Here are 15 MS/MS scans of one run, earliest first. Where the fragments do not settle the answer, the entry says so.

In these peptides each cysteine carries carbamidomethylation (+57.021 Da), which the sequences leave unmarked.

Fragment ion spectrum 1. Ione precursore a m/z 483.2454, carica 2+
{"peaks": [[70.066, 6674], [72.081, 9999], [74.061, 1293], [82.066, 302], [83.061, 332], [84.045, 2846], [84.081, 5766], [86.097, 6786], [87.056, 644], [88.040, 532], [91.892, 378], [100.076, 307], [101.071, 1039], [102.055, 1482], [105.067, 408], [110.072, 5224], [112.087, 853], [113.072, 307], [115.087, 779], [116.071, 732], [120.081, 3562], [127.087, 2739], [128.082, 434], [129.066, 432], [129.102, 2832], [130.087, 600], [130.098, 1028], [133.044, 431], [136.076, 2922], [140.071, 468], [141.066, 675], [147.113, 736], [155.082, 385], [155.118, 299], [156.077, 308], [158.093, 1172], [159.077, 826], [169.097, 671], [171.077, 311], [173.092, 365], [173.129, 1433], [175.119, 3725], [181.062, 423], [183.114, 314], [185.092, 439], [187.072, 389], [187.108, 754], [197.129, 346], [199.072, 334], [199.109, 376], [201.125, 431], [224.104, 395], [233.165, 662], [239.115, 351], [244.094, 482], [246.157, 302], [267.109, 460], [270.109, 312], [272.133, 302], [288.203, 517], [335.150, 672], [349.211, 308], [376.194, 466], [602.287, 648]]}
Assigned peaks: nothing assigned
Proposed peptide: none found

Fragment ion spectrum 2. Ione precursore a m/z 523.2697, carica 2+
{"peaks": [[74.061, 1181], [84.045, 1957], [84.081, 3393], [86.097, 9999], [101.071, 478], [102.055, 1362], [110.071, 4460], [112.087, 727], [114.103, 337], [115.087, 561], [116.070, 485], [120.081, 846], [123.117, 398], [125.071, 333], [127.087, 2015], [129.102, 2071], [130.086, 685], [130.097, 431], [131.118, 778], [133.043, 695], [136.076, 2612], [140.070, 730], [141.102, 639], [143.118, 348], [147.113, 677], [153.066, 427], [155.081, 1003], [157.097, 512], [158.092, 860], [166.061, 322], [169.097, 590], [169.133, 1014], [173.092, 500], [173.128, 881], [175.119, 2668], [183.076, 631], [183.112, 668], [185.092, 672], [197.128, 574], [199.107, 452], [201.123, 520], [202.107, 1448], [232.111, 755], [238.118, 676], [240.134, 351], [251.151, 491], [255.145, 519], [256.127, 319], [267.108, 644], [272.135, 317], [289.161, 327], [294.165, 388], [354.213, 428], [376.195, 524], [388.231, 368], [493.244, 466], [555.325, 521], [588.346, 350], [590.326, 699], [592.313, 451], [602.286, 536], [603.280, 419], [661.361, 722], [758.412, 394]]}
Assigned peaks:
immonium K-NH3: 84.081
y1-H2O: 129.102
immonium E-H2O: 84.045
a1: 102.055
immonium C(cam): 133.043
y1-NH3: 130.086
y1: 147.113
b2-H2O: 183.076
a2: 173.092
y4: 493.244
y5: 592.313
Proposed peptide: EAGPVVSCVK (leaning)

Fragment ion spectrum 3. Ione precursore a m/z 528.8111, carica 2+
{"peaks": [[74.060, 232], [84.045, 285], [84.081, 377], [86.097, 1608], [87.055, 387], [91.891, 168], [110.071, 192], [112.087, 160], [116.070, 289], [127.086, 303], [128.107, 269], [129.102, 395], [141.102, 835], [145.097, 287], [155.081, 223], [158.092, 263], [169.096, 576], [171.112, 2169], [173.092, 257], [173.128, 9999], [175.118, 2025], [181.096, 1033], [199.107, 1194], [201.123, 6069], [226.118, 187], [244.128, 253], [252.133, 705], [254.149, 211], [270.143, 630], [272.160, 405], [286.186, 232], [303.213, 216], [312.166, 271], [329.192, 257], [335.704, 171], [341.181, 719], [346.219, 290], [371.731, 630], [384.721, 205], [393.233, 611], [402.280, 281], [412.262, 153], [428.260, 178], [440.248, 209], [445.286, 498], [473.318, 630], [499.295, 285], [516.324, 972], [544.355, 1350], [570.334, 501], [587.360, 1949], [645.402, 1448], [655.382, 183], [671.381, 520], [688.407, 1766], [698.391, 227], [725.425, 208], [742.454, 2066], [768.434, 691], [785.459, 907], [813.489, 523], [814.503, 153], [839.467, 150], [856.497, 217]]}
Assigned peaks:
a2: 173.128
b2: 201.123
int. AV: 171.112
y1: 175.118
y5: 587.360
y6: 688.407
immonium L/I: 86.097
int. PT: 199.107
int. PT-H2O: 181.096
y4: 516.324
y7: 785.459
int. AP-CO: 141.102
int. APTA: 341.181
int. APT-H2O: 252.133
y7-NH3: 768.434
int. APT: 270.143
y7²⁺: 393.233
int. AP: 169.096
y6-NH3: 671.381
y5-NH3: 570.334
y3: 445.286
b3: 272.160
y2: 346.219
int. TA-CO: 145.097
y4-NH3: 499.295
y1-NH3: 158.092
int. TA: 173.092
y2-NH3: 329.192
int. TAA: 244.128
immonium T: 74.060
int. TA-H2O: 155.081
y8: 856.497
b3-H2O: 254.149
int. PTAAV: 440.248
y7-NH3²⁺: 384.721
int. TAA-H2O: 226.118
y3-NH3: 428.260
y6-H2O²⁺: 335.704
immonium R-NH3: 112.087
y8-NH3: 839.467
Proposed peptide: SLAPTAAVK[+43.0058]R (fairly confident)
Calculated monoisotopic mass: 1055.6087 Da | Protein match: Inter-alpha-trypsin inhibitor heavy chain H2 (ITIH2, A0A6I9IIY0)

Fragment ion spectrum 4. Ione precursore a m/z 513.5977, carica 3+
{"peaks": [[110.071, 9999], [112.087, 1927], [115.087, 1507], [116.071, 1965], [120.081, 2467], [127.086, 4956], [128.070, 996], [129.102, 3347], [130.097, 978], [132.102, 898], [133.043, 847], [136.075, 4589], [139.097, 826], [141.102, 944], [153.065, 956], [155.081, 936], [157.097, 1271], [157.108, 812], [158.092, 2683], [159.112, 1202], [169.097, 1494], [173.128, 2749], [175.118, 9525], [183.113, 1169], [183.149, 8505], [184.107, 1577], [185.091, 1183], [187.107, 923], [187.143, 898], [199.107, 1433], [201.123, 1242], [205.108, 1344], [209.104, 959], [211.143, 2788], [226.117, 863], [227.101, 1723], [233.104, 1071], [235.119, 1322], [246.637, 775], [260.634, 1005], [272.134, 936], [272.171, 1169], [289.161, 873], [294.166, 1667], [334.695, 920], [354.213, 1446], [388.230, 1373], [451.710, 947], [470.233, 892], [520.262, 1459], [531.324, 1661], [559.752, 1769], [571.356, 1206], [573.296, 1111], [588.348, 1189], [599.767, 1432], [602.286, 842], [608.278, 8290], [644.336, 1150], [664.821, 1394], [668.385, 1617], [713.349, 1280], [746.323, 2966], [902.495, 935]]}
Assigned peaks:
y1: 175.118
a2: 183.149
y11²⁺: 608.278
y7: 746.323
b2: 211.143
y1-NH3: 158.092
immonium R-NH3: 112.087
y10²⁺: 559.752
y11-NH3²⁺: 599.767
y12²⁺: 664.821
y13²⁺: 713.349
int. PSER: 470.233
int. PAG: 226.117
immonium C(cam): 133.043
y1-H2O: 157.108
Proposed peptide: IPLPSERPAGCGQ[+0.9840]R (fairly confident)
Calculated monoisotopic mass: 1537.7671 Da | Protein match: Coagulation factor XII (F12, A0ABM5C3P6)

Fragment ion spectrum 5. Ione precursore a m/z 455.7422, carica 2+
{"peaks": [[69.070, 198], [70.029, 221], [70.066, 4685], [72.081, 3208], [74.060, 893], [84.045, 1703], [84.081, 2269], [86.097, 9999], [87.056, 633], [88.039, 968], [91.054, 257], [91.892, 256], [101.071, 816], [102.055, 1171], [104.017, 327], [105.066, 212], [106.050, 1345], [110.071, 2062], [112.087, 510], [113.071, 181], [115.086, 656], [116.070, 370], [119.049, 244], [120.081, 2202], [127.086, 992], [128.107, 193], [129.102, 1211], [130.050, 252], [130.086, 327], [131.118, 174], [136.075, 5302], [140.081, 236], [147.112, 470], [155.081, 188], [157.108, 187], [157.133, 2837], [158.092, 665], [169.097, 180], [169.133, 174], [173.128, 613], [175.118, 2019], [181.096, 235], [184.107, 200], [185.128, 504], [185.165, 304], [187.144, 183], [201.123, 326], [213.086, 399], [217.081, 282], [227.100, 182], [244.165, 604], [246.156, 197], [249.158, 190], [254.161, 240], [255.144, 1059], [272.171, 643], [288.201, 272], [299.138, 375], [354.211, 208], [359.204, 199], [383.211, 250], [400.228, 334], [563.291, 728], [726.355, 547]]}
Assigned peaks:
immonium L/I: 86.097
immonium Y: 136.075
immonium P: 70.066
a2: 157.133
y1: 175.118
immonium Q-NH3: 84.045
y2-NH3: 255.144
immonium Q: 101.071
y4: 563.291
y1-NH3: 158.092
y2: 272.171
y5: 726.355
immonium R-NH3: 112.087
b2: 185.128
y3: 400.228
y2-H2O: 254.161
y1-H2O: 157.108
Proposed peptide: ALYYQPR (leaning)

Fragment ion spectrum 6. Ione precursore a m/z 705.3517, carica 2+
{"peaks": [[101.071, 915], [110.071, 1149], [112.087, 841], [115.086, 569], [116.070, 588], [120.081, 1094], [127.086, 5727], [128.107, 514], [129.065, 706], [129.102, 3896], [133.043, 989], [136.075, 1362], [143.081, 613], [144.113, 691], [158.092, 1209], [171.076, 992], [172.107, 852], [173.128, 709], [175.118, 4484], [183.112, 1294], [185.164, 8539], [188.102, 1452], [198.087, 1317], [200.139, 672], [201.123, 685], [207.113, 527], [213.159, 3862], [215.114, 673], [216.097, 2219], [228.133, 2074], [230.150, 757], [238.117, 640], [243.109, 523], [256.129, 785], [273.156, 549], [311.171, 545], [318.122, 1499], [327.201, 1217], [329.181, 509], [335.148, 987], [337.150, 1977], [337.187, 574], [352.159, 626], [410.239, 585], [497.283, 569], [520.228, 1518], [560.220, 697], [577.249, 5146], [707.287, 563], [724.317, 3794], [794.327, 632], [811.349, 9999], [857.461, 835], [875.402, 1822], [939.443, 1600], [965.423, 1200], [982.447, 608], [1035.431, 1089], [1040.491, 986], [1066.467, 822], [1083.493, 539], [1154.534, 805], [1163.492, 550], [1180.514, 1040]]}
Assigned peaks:
y7: 811.349
a2: 185.164
y5: 577.249
y1: 175.118
b2: 213.159
y6: 724.317
int. NT: 216.097
int. LN: 228.133
y4: 520.228
y2-NH3: 318.122
int. NT-CO: 188.102
int. NT-H2O: 198.087
b3: 327.201
y1-NH3: 158.092
y8-NH3: 965.423
immonium F: 120.081
y10-NH3: 1180.514
immonium C(cam): 133.043
y2: 335.148
immonium Q: 101.071
immonium R-NH3: 112.087
y9-NH3: 1066.467
y5-NH3: 560.220
int. LN-CO: 200.139
y7-NH3: 794.327
y8: 982.447
b4-H2O: 410.239
y6-NH3: 707.287
int. TK[+43.0058]: 273.156
int. LNT-H2O: 311.171
y9: 1083.493
int. GGQ: 243.109
int. LNT: 329.181
Proposed peptide: VLNTK[+43.0058]SFGGQCR (fairly confident)
Calculated monoisotopic mass: 1408.6881 Da | Protein match: Complement component C7 (C7, A0ABM5D1R9)

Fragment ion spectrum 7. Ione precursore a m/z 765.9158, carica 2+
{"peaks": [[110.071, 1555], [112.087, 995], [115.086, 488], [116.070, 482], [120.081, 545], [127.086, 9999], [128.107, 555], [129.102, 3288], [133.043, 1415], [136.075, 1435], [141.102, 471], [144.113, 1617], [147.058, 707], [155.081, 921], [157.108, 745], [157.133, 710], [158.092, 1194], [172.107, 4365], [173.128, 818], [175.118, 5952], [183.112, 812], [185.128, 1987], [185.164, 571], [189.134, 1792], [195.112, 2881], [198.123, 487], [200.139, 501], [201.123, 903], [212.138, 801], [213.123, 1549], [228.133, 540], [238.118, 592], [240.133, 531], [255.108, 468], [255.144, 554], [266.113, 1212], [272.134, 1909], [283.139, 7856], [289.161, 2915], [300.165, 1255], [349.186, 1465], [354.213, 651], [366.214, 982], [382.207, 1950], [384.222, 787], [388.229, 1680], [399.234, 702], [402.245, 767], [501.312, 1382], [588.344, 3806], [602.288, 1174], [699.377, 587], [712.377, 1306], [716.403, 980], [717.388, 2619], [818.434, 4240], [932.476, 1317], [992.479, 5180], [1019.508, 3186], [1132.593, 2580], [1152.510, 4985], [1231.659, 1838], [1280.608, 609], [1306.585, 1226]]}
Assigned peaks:
b2-NH3: 283.139
y1: 175.118
b1: 172.107
y9: 1019.508
y2: 289.161
y10: 1132.593
b3-NH3: 382.207
y2-NH3: 272.134
y11: 1231.659
a1: 144.113
y4: 501.312
y8: 932.476
b2: 300.165
y1-NH3: 158.092
immonium R-NH3: 112.087
y6: 716.403
y3: 402.245
y1-H2O: 157.108
b3: 399.234
y6-NH3: 699.377
Proposed peptide: [+43.0058]-KQVLSSENTVLNR (tentative) / K[+43.0058]QVLSSENTVLNR (doubtful)
Same sequence; the site is what is uncertain.
Protein match: Complement C3 (C3, A0A6I9IV73)

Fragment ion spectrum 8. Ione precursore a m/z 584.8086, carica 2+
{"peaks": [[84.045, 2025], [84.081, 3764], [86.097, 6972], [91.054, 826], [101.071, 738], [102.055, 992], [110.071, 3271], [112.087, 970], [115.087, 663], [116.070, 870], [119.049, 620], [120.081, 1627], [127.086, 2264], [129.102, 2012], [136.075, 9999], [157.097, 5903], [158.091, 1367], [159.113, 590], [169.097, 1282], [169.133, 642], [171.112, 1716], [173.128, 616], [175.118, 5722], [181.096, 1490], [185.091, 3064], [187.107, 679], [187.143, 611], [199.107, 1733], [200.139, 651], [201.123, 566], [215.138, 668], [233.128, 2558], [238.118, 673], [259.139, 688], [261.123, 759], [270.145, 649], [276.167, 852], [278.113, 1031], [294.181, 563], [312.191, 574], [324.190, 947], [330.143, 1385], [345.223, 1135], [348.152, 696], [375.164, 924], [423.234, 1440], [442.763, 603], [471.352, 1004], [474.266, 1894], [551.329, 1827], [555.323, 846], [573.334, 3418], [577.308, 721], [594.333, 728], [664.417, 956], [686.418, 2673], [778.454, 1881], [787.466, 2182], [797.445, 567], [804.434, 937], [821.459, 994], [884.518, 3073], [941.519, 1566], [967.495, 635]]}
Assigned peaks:
immonium Y: 136.075
immonium L/I: 86.097
a2: 157.097
y1: 175.118
b2: 185.091
int. PY-CO: 233.128
immonium F: 120.081
y3: 423.234
b3-H2O: 330.143
y1-NH3: 158.091
int. YN: 278.113
y6: 821.459
immonium R-NH3: 112.087
y6-NH3: 804.434
int. PYN: 375.164
y2: 276.167
int. PY: 261.123
y4: 594.333
y4-NH3: 577.308
b3: 348.152
y2-NH3: 259.139
y7-NH3: 967.495
Proposed peptide: SPYNIK[+43.0058]FTR (leaning)

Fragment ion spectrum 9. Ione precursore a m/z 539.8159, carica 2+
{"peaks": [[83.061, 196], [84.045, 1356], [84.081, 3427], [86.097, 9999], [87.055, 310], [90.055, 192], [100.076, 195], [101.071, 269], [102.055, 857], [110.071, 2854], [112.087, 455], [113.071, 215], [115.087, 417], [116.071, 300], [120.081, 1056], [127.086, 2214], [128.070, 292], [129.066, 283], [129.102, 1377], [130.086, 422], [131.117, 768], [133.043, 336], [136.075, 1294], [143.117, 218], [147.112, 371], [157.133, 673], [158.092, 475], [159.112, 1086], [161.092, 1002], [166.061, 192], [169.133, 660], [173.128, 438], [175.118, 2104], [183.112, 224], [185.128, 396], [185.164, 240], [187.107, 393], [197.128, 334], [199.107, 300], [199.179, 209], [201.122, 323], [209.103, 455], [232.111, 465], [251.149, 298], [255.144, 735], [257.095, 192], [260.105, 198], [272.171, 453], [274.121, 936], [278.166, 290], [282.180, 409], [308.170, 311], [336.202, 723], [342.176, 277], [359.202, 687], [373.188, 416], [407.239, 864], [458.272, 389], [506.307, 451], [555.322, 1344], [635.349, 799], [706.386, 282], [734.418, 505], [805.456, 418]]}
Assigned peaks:
immonium L/I: 86.097
immonium H: 110.071
immonium E-H2O: 84.045
y2: 161.092
b4: 407.239
immonium E: 102.055
b6: 635.349
b3: 336.202
b7: 734.418
b5: 506.307
b8: 805.456
int. VHA: 308.170
y1: 90.055
Proposed peptide: VVHAVEVALAA (fairly confident)
Calculated monoisotopic mass: 1077.6182 Da | Protein match: Alpha-2-HS-glycoprotein (AHSG, A0A6I9I3Q7)

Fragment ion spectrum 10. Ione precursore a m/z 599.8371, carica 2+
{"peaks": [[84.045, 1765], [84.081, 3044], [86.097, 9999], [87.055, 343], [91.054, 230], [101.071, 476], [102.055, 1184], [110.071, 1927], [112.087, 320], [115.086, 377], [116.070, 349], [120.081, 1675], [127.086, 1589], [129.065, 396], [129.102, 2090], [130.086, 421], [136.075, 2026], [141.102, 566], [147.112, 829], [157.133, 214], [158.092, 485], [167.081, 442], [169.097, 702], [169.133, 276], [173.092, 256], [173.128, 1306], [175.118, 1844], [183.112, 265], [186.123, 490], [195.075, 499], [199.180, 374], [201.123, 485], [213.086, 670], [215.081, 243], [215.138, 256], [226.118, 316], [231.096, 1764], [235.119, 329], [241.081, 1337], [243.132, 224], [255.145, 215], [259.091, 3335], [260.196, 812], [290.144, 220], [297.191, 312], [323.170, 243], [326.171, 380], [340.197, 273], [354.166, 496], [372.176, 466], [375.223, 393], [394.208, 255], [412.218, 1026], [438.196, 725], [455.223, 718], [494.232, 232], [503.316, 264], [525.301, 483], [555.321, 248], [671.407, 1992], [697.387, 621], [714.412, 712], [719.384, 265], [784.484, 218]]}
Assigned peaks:
immonium L/I: 86.097
b2: 259.091
immonium K-NH3: 84.081
y1-H2O: 129.102
immonium E-H2O: 84.045
a2: 231.096
b2-H2O: 241.081
a1: 102.055
y1: 147.112
y2: 260.196
int. PAK[+43.0058]D: 455.223
y6: 714.412
y6-NH3: 697.387
b3-H2O: 354.166
b3: 372.176
y1-NH3: 130.086
y3: 375.223
int. PAK[+43.0058]: 340.197
Proposed peptide: EELLPAK[+43.0058]DIK (fairly confident)
Calculated monoisotopic mass: 1197.6605 Da | Protein match: Complement factor B (CFB, A0A6I9ILQ5)

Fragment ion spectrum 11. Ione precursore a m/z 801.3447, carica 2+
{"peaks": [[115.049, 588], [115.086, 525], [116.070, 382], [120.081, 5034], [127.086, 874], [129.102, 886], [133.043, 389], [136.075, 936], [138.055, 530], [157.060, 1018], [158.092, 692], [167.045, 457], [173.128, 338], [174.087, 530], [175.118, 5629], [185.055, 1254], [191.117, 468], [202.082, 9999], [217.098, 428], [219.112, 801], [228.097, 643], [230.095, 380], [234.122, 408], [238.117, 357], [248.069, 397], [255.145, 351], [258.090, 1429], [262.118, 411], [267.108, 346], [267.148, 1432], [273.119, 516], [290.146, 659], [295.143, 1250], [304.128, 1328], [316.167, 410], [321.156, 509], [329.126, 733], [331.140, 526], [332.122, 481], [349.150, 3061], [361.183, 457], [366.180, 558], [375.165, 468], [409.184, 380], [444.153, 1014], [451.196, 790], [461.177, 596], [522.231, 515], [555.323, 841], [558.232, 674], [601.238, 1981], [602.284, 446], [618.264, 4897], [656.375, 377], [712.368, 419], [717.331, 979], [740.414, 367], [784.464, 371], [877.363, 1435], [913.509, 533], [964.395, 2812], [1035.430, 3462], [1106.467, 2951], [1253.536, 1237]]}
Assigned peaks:
b2: 202.082
y1: 175.118
immonium F: 120.081
y5: 618.264
y9: 1035.430
b3: 349.150
y10: 1106.467
y8: 964.395
y5-NH3: 601.238
y7: 877.363
int. FF-CO: 267.148
int. PC: 258.090
b2-NH3: 185.055
int. FF: 295.143
y11: 1253.536
int. PCAD: 444.153
y6: 717.331
int. FA: 219.112
int. PCA: 329.126
y1-NH3: 158.092
y2: 290.146
int. FFA: 366.180
a2: 174.087
b3-H2O: 331.140
y2-NH3: 273.119
a3: 321.156
b3-NH3: 332.122
int. FA-CO: 191.117
y3: 361.183
int. NF: 262.118
int. NF-CO: 234.122
int. SC: 248.069
immonium C(cam): 133.043
int. NFF: 409.184
int. PC-CO: 230.095
Proposed peptide: SNFFAASCVPCADR (confident)
Calculated monoisotopic mass: 1600.6762 Da | Protein match: Serotransferrin (LOC102544452, A0ABM5CQ71)

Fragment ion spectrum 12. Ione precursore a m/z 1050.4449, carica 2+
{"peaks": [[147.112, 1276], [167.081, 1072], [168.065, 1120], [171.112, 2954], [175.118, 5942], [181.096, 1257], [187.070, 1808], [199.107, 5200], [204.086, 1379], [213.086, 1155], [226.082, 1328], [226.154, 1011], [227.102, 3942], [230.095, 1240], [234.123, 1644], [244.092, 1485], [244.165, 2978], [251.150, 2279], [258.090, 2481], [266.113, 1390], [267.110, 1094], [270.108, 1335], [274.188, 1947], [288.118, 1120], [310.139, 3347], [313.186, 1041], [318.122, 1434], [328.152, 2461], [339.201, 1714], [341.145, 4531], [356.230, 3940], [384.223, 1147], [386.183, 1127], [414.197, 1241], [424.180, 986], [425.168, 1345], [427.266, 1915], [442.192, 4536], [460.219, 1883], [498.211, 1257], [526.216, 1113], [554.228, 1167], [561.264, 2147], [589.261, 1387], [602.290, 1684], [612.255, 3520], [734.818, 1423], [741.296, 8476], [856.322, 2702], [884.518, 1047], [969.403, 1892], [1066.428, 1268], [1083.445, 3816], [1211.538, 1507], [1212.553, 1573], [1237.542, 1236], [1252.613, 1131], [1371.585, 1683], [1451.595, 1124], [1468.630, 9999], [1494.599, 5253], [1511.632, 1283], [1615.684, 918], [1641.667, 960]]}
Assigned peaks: nothing assigned
Proposed peptide: no peptide assigned

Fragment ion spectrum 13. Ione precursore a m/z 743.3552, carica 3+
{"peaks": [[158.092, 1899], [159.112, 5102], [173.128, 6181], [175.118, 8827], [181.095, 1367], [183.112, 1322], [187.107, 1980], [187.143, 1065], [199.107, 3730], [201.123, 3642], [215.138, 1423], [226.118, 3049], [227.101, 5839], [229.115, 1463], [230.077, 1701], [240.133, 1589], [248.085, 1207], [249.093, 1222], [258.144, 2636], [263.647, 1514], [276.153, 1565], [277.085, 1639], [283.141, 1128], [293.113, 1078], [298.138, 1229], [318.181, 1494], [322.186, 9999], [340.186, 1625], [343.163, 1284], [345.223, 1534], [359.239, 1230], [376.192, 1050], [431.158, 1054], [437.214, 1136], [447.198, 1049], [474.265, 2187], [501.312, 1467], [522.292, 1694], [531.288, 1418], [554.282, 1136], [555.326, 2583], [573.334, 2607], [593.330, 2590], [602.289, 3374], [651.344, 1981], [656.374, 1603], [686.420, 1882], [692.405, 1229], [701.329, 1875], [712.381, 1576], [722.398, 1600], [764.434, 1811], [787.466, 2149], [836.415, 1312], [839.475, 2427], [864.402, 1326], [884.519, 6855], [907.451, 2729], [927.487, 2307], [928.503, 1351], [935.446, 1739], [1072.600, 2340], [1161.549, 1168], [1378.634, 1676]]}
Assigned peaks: nothing assigned
Proposed peptide: not identified

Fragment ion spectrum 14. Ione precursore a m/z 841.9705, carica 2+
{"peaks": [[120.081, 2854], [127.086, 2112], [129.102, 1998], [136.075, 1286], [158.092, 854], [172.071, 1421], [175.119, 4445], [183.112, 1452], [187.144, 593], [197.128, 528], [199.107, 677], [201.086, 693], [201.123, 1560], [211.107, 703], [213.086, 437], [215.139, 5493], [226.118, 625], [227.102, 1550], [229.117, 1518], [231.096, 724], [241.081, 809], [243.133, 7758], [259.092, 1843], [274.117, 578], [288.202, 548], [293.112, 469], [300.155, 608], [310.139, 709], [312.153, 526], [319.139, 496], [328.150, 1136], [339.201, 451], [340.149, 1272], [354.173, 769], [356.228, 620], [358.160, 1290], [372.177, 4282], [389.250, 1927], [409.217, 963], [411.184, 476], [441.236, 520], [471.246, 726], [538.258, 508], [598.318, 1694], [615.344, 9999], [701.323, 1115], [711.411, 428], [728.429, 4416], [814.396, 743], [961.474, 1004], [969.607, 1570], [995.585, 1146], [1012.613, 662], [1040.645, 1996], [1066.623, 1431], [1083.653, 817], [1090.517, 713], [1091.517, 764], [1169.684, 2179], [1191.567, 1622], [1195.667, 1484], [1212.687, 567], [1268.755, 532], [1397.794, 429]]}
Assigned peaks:
y5: 615.344
b2: 243.133
a2: 215.139
y1: 175.119
y6: 728.429
b3: 372.177
y3: 389.250
int. EE: 259.092
y5-NH3: 598.318
int. EV-CO: 201.123
int. PE: 227.102
int. EV: 229.117
y10-NH3: 1195.667
y9-NH3: 1066.623
int. EEV: 358.160
int. EEV-H2O: 340.149
y8-NH3: 995.585
int. PET: 328.150
y1-NH3: 158.092
y9: 1083.653
int. EE-H2O: 241.081
b4: 471.246
int. ET: 231.096
int. PET-H2O: 310.139
int. EV-H2O: 211.107
int. EA: 201.086
int. PE-CO: 199.107
y8: 1012.613
int. AK[+43.0058]L: 356.228
int. VEA: 300.155
y10: 1212.687
y2: 288.202
int. LPET: 441.236
int. ET-H2O: 213.086
Proposed peptide: LEEVEAK[+43.0058]LLPETLR (fairly confident)
Calculated monoisotopic mass: 1681.9251 Da

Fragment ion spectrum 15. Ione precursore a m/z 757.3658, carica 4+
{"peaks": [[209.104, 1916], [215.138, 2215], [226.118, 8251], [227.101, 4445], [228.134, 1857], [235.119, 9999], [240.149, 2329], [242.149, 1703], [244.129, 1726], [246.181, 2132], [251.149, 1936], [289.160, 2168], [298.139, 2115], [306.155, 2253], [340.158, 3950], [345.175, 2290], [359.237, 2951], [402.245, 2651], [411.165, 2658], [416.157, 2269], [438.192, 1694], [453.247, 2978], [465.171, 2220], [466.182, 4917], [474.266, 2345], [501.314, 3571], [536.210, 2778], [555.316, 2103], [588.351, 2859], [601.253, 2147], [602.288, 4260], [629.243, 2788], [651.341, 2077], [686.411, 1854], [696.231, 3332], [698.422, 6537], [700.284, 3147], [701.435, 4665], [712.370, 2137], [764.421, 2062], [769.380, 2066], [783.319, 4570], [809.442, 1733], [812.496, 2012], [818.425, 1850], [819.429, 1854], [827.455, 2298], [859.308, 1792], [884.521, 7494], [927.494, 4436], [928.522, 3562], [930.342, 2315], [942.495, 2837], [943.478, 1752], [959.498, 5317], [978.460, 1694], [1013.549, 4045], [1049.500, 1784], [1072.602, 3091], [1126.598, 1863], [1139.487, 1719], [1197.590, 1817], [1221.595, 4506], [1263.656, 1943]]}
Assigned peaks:
y6: 698.422
b6: 696.231
y8: 942.495
b5: 536.210
b8: 930.342
y7: 827.455
b4: 465.171
y2: 246.181
y11: 1263.656
y10: 1126.598
b7: 859.308
y7-H2O: 809.442
Proposed peptide: DDPHACYATVFDKLQ[+0.9840]HLADEPQNLVK via the M+1 peak (tentative) / DDPHACYATVFDKLQHLADEPQNLVK via the M+2 peak (tentative)
Deamidation and a 13C precursor both add about 1 Da.
Protein match: Albumin (ALB, A0A6I9IHM8)

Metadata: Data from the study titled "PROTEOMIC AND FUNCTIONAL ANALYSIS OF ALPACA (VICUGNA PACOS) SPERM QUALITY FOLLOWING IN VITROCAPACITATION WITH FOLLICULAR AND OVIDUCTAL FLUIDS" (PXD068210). organism=Vicugna pacos. Sample details: material: follicular fluid; time: preovulatory (7-9 mm follicles). Proteolysis was carried out with trypsin. The instrument was Q Exactive, and the fragmentation method was HCD.